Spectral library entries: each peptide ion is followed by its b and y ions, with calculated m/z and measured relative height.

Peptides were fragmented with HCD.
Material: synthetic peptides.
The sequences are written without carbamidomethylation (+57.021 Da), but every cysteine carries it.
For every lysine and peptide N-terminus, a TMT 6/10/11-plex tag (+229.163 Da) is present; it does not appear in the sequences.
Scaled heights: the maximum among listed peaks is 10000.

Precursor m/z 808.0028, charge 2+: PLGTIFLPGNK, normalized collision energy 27
<peaks>
376.276	1899 <y1>
440.307	2100 <b2>
490.319	500 <y2>
497.328	1200 <b3>
547.340	200 <y3>
598.376	2100 <b4>
644.393	10000 <y4>
711.460	3701 <b5>
757.477	2300 <y5>
858.529	3301 <b6>
904.545	3401 <y6>
971.613	5498 <b7>
1017.629	1000 <y7>
1118.677	500 <y8>
1175.699	1200 <y9>
1239.730	500 <b10>
</peaks>

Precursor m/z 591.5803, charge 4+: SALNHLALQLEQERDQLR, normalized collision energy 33
<peaks>
175.119	700 <y1>
344.198	100 <y5++>
376.716	6499 <b5++>
388.239	300 <b2>
416.262	700 <y3>
433.258	1899 <b6++>
468.777	1500 <b7++>
472.749	500 <y7++>
501.323	600 <b3>
525.319	400 <b8++>
531.289	200 <y4>
537.270	300 <y8++>
583.652	900 <y14+++>
589.348	500 <b9++>
593.812	500 <y9++>
615.366	4800 <b4>
645.890	100 <b10++>
650.020	200 <b15+++>
657.842	1300 <y10++>
714.384	2900 <y11++>
749.902	10000 <y12++>
752.425	700 <b5>
806.444	3201 <y13++>
874.974	100 <y14++>
</peaks>

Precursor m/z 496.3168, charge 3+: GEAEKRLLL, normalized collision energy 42
<peaks>
132.102	1414 <y1>
245.186	1305 <y2>
257.689	217 <y4++>
287.192	1522 <b1>
416.234	6846 <b2>
436.318	4238 <y5++>
487.271	10000 <b3>
514.371	761 <y4>
536.358	1957 <y7++>
616.314	4348 <b4>
</peaks>

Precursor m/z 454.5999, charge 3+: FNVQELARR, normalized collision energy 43
<peaks>
175.119	6699 <y1>
201.632	200 <y3++>
258.174	1600 <y4++>
322.696	200 <y5++>
331.220	100 <y2>
377.239	4900 <b1>
386.725	400 <y6++>
402.257	500 <y3>
436.259	300 <y7++>
491.282	10000 <b2>
493.281	800 <y8++>
515.341	400 <y4>
590.350	1700 <b3>
594.340	200 <b8++>
644.384	300 <y5>
718.409	700 <b4>
772.442	200 <y6>
847.451	400 <b5>
</peaks>

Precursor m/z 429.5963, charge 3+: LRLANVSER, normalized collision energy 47
<peaks>
175.119	10000 <y1>
250.181	2800 <b2++>
304.162	1400 <y2>
306.723	300 <b3++>
342.242	800 <b4++>
343.254	3501 <b1>
391.194	3601 <y3>
399.263	3899 <b5++>
448.798	200 <b6++>
490.262	1400 <y4>
492.314	200 <b7++>
499.355	300 <b2>
604.305	1300 <y5>
675.342	1500 <y6>
683.477	300 <b4>
788.426	900 <y7>
797.519	800 <b5>
</peaks>

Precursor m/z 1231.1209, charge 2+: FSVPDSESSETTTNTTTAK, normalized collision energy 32
<peaks>
376.276	2900 <y1>
377.239	2200 <b1>
447.313	1500 <y2>
464.271	4800 <b2>
548.361	1700 <y3>
563.339	10000 <b3>
649.408	1400 <y4>
660.392	200 <b4>
750.456	900 <y5>
775.419	4900 <b5>
862.451	500 <b6>
864.499	1000 <y6>
949.955	800 <y16++>
965.547	1200 <y7>
991.493	1200 <b7>
1066.594	1000 <y8>
1078.525	200 <b8>
1165.557	200 <b9>
1167.642	1000 <y9>
1294.600	600 <b10>
1296.684	300 <y10>
1383.716	400 <y11>
1395.648	500 <b11>
1470.749	600 <y12>
1686.823	800 <y14>
1898.903	700 <y16>
</peaks>

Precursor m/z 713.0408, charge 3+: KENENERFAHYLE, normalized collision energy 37
<peaks>
148.060	2449 <y1>
261.145	3266 <y2>
294.218	1224 <b1++>
358.739	2653 <b2++>
415.760	1633 <b3++>
480.282	3062 <b4++>
537.303	2040 <b5++>
561.267	817 <y4>
587.428	1020 <b1>
601.825	3062 <b6++>
679.875	2857 <b7++>
716.471	612 <b2>
753.409	2040 <b8++>
788.928	5306 <b9++>
857.457	10000 <b10++>
935.473	612 <y7>
938.989	817 <b11++>
959.556	612 <b4>
1178.559	817 <y9>
1202.642	408 <b6>
</peaks>

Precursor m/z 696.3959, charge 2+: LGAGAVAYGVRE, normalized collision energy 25
<peaks>
304.162	1000 <y2>
343.254	10000 <b1>
400.276	2100 <b2>
460.251	1300 <y4>
471.313	3101 <b3>
528.334	1100 <b4>
599.371	2600 <b5>
622.869	9502 <b11++>
769.477	4199 <b7>
793.420	900 <y7>
921.479	2000 <y9>
932.540	1700 <b8>
989.562	1300 <b9>
992.516	1100 <y10>
1049.537	5400 <y11>
1088.630	600 <b10>
</peaks>

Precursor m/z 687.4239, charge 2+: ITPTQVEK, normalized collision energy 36
<peaks>
343.254	6899 <b1>
376.276	4299 <y1>
444.302	7202 <b2>
465.777	800 <y6++>
505.318	2900 <y2>
516.300	800 <y7++>
604.387	2500 <y3>
642.402	400 <b4>
732.445	1400 <y4>
770.461	1400 <b5>
833.493	1000 <y5>
869.529	400 <b6>
930.546	10000 <y6>
998.572	1400 <b7>
1031.593	5898 <y7>
</peaks>

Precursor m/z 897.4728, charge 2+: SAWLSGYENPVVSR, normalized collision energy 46
<peaks>
175.119	6001 <y1>
262.151	1700 <y2>
317.202	10000 <b1>
361.219	800 <y3>
388.239	10000 <b2>
460.288	200 <y4>
482.248	200 <y8++>
557.341	2600 <y5>
574.319	6899 <b3>
671.383	1500 <y6>
687.403	3101 <b4>
774.435	2100 <b5>
800.426	300 <y7>
831.456	3301 <b6>
963.489	100 <y8>
994.520	900 <b7>
1020.511	300 <y9>
1107.543	500 <y10>
1123.562	800 <b8>
1220.627	400 <y11>
1237.605	400 <b9>
1406.706	100 <y12>
1477.743	100 <y13>
</peaks>